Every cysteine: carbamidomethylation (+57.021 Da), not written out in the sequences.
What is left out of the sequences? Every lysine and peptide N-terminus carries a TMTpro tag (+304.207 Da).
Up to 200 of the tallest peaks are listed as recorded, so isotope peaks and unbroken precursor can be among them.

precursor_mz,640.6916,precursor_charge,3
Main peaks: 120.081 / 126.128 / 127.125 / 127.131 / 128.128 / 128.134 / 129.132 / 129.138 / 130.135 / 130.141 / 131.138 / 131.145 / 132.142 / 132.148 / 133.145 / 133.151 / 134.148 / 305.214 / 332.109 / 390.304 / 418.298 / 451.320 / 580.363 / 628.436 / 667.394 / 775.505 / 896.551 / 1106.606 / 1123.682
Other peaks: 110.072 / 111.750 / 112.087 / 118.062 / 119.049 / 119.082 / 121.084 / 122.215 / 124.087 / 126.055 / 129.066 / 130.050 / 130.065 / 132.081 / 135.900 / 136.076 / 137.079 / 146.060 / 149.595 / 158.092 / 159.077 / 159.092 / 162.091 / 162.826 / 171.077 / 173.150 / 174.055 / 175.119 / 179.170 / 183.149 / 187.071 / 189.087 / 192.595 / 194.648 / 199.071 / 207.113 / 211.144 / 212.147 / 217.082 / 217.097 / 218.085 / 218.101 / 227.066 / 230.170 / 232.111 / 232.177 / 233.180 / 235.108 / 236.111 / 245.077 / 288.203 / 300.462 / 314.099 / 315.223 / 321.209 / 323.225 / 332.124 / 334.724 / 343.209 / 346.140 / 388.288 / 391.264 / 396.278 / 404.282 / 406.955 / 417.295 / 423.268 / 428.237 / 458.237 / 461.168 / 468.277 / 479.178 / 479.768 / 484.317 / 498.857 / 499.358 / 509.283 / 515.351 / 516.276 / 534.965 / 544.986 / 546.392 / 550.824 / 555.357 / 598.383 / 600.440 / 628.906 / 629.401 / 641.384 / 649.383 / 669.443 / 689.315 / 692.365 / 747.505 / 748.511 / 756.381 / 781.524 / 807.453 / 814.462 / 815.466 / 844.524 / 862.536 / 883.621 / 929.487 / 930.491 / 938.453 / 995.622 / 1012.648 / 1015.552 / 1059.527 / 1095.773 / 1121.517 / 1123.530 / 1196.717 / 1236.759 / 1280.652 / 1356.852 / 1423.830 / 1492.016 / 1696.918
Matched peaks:
y1 451.320
y2 580.363
y3 667.394
y4 814.462
y5 929.487
b1 418.298
b2 515.351
b3 628.436
b4 775.505
b5 862.536
b7 1106.606
y3-H2O 649.383
b5-H2O 844.524
a1 390.304
a3 600.440
a4 747.505
internal PL-CO 183.149
internal SE-CO 189.087
internal SE-H2O 199.071
internal FS-CO 207.113
internal PL 211.144
internal SE 217.082
internal FS-H2O 217.097
internal ED-H2O 227.066
internal FS 235.108
internal ED 245.077
internal SED-H2O 314.099
internal SED 332.109
internal FSED 479.178
internal PLFSED 689.315
F immonium 120.081
tag ion 305.214
reporter 126.128
reporter 127.125
reporter 127.131
reporter 128.128
reporter 128.134
reporter 129.132
reporter 129.138
reporter 130.135
reporter 130.141
reporter 131.138
reporter 131.145
reporter 132.142
reporter 132.148
reporter 133.145
reporter 133.151
reporter 134.148
F immonium isotope 121.084
internal PL isotope 212.147
internal SE isotope 218.085
internal FS-H2O isotope 218.101
internal FS isotope 236.111
y4 isotope 815.466
Ranked matches:
- IPLFSEDFSEK [99%]
Modifications: only the fixed ones
Molecular formula: C77[13C]14H140N14[15N]4O26
Bonds covered: 10 of 10
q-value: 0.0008
Protein match: Zinc phosphodiesterase ELAC protein 2 (ELAC2, A0A9F2R1Z6)
Position in protein: 723-733
Measured neutral mass: 1919.053 Da

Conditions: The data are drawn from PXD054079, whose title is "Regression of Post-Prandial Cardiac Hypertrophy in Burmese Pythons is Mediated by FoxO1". The sample is from Python bivittatus. Conditions of this sample: material: heart ventricle tissue; mixed: pooled feeding timepoints (TMT multiplex). Protein cleavage by trypsin. Data were collected on Q Exactive HF-X. Fragment m/z values are singly charged equivalents where a charge could be assigned, and as recorded otherwise.